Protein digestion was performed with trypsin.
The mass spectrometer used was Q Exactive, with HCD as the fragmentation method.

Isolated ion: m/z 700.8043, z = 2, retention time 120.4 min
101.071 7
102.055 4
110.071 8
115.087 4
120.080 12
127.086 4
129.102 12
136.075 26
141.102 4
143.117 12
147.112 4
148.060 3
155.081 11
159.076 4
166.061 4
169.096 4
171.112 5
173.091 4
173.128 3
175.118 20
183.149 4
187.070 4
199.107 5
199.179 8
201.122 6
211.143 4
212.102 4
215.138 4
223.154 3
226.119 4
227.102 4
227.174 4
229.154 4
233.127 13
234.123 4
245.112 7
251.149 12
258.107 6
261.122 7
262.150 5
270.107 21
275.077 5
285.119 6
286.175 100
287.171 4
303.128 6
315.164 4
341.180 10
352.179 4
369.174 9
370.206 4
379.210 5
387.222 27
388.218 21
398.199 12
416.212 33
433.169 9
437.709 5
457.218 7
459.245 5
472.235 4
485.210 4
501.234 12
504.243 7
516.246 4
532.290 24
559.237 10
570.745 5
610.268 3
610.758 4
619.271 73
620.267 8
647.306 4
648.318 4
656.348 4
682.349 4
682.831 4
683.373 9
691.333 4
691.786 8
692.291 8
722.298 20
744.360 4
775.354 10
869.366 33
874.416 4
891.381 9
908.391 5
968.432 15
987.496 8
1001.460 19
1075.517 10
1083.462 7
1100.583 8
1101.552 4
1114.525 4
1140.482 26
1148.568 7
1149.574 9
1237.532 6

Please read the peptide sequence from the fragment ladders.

Converting the precursor at m/z 700.8043 (2+) to neutral mass gives 1399.594 Da.

We read the y series from the C-terminus, starting from water plus a proton (19.018):
y1 175.118: +156.100 = R
y2 262.150: +87.032 = S
y4 559.237: +297.087 = perhaps C(+57.02) + H (order unknown)
y5 722.298: +163.061 = Y
y6 869.366: +147.068 = F
y7 968.432: +99.066 = V
y8 1083.462: +115.030 = D
y9 1140.482: +57.020 = G
y10 1237.532: +97.050 = P
The last y ion falls 163.07 short of MH+, which corresponds to Y

b series (read from the N-terminus; start 1.007, a proton):
b2 261.122: +260.115 = perhaps L/I + M(+15.99), or P + Y (order unknown)
b4 433.169: +172.047 = perhaps D + G (order unknown)

That gives YPGDVFY(297.087 Da)SR; these steps do not settle the rest.

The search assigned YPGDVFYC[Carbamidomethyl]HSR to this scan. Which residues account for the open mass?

The gap of 297.087 is C[Carbamidomethyl]H, calculated 297.090.
The peptide's calculated mass is 1399.598 Da.

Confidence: very strong, 99%
Peak identities: 110.071: Imm-H | 120.080: Imm-F | 136.075: Imm-Y | 175.118: y1 | 233.127: a2 | 261.122: b2 | 262.150: y2 | 270.107: int. PGD | 369.174: int. PGDV | 433.169: b4 | 516.246: int. PGDVF | 559.237: y4 | 570.745: y9++ | 610.268: y10-H2O++ | 610.758: y10-NH3++ | 619.271: y10++ | 692.291: p-NH3++ | 722.298: y5 | 869.366: y6 | 968.432: y7 | 1083.462: y8 | 1140.482: y9 | 1237.532: y10